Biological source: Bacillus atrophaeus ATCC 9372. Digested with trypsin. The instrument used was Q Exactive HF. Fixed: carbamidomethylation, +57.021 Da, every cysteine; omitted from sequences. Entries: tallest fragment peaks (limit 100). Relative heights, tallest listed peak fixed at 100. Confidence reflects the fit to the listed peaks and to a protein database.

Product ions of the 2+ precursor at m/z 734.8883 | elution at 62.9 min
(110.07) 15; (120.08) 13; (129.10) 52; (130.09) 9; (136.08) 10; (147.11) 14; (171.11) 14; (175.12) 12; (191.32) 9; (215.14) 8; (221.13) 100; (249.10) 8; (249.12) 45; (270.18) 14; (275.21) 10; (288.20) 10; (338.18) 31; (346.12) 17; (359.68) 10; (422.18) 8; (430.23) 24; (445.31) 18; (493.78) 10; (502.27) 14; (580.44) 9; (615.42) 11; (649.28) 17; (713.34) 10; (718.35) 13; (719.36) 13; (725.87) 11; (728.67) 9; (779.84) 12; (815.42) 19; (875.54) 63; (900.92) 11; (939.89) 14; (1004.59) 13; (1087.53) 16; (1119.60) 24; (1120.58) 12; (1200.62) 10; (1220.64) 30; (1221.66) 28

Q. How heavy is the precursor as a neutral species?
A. 1467.762 Da, calculated as (m/z − 1.00728) × 2.

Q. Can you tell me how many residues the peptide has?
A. The peptide has 13 residues.

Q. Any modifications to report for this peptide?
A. Modifications to report: none.

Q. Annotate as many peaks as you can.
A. 147.11 y1 +K; 275.21 y2 +K; 445.31 y4 +AV; 615.42 y6 +GI; 875.54 y8 +PY; 1004.59 y9 +E; 1119.60 y10 +D; 1220.64 y11 +T; 249.12 b2 +TF; 129.10 y1-H2O; 130.09 y1-NH3; 493.78 y9-H2O++; 221.13 a2; 725.87 prec-H2O++; 346.12 int(TDE); 502.27 int(PYGIA); 120.08 F immonium; 136.08 Y immonium

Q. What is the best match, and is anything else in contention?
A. TFTDEPYGIAVKK 0.99
Apparently also in the isolation window: VAVIGQSGNLTPADK/2 at m/z 735.40, with 171.11 b2; 270.18 b3; 430.23 y4; 815.42 y8; 1087.53 y11; 1200.62 y12